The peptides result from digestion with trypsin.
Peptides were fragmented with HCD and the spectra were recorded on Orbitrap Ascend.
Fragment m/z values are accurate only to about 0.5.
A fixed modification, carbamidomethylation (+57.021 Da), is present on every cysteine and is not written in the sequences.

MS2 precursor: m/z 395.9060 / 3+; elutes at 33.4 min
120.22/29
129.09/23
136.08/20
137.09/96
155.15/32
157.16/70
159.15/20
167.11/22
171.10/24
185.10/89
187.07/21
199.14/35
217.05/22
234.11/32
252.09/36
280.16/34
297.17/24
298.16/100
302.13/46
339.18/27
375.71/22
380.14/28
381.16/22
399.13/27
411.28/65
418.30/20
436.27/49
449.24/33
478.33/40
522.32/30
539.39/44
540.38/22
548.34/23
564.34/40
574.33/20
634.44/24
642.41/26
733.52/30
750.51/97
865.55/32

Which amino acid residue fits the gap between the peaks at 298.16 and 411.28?
With a residue mass of 113.08, leucine or isoleucine (L/I) matches the gap of 113.12.

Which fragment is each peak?
ion	m/z
y2+	298.16
y6+	750.51
y1+ or b2+	185.10
a2+	157.16
y3+	411.28
b4+	436.27
y4+	539.39
y2-H2O+	280.16
y7+	865.55
b2-H2O+ or y1-H2O+	167.11
y6++	375.71
b4-H2O+	418.30

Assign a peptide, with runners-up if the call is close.
ALK[Label:13C(6)15N(2)]DPNQLIR[Label:13C(6)15N(4)] 99%

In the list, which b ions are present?
b4.

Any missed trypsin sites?
No, none.

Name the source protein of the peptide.
AP-3 complex subunit beta-1 (AP3B1, O00203), residues 123 to 132.

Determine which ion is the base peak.
You are looking at y2+ at m/z 298.16, which corresponds to the last 2 residues (IR), charge 1+.